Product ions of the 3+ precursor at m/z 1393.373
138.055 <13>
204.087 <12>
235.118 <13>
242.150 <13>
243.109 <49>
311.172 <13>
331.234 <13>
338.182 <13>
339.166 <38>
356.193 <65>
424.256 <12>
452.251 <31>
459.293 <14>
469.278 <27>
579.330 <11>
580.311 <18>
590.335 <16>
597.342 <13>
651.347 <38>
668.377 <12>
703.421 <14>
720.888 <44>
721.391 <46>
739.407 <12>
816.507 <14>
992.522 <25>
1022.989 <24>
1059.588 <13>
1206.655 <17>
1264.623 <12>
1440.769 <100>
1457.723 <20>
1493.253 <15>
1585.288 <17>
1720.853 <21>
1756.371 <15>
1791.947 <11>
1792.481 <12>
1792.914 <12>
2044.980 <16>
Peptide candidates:
1. QNLLQAAGNVGQASGELLQQIGESDTDPHFQDILMQLAK, probability 0.90
Modifications: none
Monoisotopic mass: 4177.0750 Da
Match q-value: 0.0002
Residues whose order the peaks leave open: Q1-N2, G8-V10, G11-I21, G22-D27, P28-H29, Q31-D32, L37-K39
Fragment ions: y3 +LAK at 331.23, y4 +Q at 459.29, y5 +M at 590.34, y6 +L at 703.42, y7 +I at 816.51, y9 +QD at 1059.59, y10 +F at 1206.66, y12 +PH at 1440.77, y12^2 at 720.89, y18 at 2044.98, y18^2 at 1022.99, y29^2 at 1585.29, b2 +QN at 243.11, b3 +L at 356.19, b4 +L at 469.28, b5 +Q at 597.34, b6 +A at 668.38, b7 +A at 739.41, b3-H2O at 338.18, b3-NH3 at 339.17, b4-NH3 at 452.25, b5-H2O at 579.33, b5-NH3 at 580.31, b6-NH3 at 651.35, b7-H2O at 721.39, b10-NH3 at 992.52, int. PH at 235.12, int. LQ at 242.15

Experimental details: Sample conditions: strain: H9c2. For digestion, trypsin was used. Fragmentation = HCD.